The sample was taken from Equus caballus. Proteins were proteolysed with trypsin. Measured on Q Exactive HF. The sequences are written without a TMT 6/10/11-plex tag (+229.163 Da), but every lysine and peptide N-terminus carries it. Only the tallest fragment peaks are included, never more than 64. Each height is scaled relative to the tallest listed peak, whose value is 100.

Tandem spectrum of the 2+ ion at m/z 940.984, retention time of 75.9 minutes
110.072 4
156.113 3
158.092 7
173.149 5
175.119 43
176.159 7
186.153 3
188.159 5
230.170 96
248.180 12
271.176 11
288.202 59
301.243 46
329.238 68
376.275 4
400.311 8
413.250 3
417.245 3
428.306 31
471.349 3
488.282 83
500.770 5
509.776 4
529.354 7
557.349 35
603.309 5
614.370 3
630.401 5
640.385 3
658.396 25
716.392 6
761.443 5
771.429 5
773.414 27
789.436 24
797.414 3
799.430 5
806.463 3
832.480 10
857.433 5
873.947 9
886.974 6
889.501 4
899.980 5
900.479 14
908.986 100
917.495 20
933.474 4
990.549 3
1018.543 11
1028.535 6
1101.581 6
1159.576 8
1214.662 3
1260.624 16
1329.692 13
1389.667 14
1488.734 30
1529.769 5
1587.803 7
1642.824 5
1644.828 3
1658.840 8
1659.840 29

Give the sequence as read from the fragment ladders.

The precursor at m/z 940.984 with charge 2+ has a neutral mass of 1879.953 Da.

y series, reading in from the C-terminus, initial value water plus a proton (19.018):
y1 175.119: +156.101 = R
y2 288.202: +113.083 = L/I
y3 417.245: +129.043 = E
y4 488.282: +71.037 = A
y5 603.309: +115.027 = D
y6 716.392: +113.083 = L/I
Between the last y ion and the whole peptide (MH+): 1164.57 = an unresolved gap

We read the b series from the N-terminus, starting from a proton (1.007):
b1 329.238: +328.231 = V with the terminal +229.16
b2 428.306: +99.068 = V
b3 557.349: +129.043 = E
b4 658.396: +101.047 = T
b5 789.436: +131.040 = M
b6 917.495: +128.059 = Q
b7 1018.543: +101.048 = T

b 1018.543 plus y 716.392 differs from the neutral mass plus two protons by 147.03 = M(+15.99)

Record: peptide VVETMQTM(+15.99)LDAEIR, matched; mass 1879.959 Da, calculated. The masses do not tell L from I, so that choice is not read from the ladders.

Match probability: 99%
Labelled peaks: y1-NH3 (158.092), y1 (175.119), intact tag (230.170), y2-NH3 (271.176), y2 (288.202), a1 (301.243), b1 (329.238), a2 (400.311), y3 (417.245), b2 (428.306), y4 (488.282), a3 (529.354), b3 (557.349), y5 (603.309), a4 (630.401), b4-H2O (640.385), b4 (658.396), y6 (716.392), a5 (761.443), b5-H2O (771.429), b5 (789.436), y7-CH4SO (799.430), a6 (889.501), y8-CH4SO (900.479), precursor-CH4SO++ (908.986), b6 (917.495), a7 (990.549), b7 (1018.543), y9-CH4SO (1028.535), b8-CH4SO (1101.581), y10-CH4SO (1159.576), b9-CH4SO (1214.662), y11-CH4SO (1260.624), b10-CH4SO (1329.692), y12-CH4SO (1389.667), y13-CH4SO (1488.734), b12-CH4SO (1529.769)